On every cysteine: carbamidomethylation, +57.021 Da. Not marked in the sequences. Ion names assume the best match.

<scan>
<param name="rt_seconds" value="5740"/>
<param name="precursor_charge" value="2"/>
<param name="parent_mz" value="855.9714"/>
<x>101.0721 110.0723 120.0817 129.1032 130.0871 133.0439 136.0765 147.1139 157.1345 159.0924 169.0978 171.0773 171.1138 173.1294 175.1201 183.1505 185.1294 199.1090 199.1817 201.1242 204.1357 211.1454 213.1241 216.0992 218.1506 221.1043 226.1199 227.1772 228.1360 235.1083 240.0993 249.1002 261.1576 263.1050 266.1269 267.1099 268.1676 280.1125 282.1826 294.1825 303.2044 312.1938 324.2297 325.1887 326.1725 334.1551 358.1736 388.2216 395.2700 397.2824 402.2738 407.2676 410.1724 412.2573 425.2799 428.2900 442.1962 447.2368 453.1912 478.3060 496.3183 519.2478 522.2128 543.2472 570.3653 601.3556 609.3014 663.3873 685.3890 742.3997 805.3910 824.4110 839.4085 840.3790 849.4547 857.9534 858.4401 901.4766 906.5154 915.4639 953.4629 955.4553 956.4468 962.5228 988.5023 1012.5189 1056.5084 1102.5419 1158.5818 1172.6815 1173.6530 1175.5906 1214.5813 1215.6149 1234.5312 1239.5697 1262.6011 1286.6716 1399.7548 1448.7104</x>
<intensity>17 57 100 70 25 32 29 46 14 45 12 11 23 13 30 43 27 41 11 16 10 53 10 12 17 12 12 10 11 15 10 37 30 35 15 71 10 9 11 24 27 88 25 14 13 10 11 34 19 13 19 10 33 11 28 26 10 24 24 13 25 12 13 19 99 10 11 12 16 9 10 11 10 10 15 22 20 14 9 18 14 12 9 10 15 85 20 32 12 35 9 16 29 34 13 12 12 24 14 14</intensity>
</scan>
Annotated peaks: y1 147.1139, y3 303.2044, y4 402.2738, y6 570.3653, y7 685.3890, y9 901.4766, y10 988.5023, y11 1102.5419, y13 1286.6716, y14 1399.7548, b2 199.1090, b3 312.1938, b4 425.2799, b5 496.3183, y1-H2O 129.1032, y1-NH3 130.0871, b3-H2O 294.1825, b4-H2O 407.2676, b5-H2O 478.3060, a2 171.1138, a4 397.2824, int. AVG 228.1360, int. PAV 268.1676, int. PLL 324.2297, int. PAVG 325.1887, int. PLLA 395.2700, int. LALN 412.2573
Candidate sequences:
1. TPLLALNSTDDPAVGVK (99%)
Mods: none
Chemical formula: C75H127N19O26
Calculated mass: 1709.9200 Da
Error: +4.8 ppm
Share of listed intensity explained: 33%
Backbone bonds with an ion: 12 of 16
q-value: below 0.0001
Protein match: Medium-chain fatty acid ethyl ester synthase/esterase (EHT1, A0A1D8PD05)
Neutral mass: 1709.928 Da
Residues the ladder does not order: T1-P2, T9-D10, P12-A13, G15-V16

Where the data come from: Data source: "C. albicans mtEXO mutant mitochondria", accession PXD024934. In terms of species, the sample is from Candida albicans. Sample conditions: material: isolated mitochondria; extract: FASP trypsin digest. Protease for the digest: trypsin. Which instrument and fragmentation? LTQ Orbitrap Elite and HCD.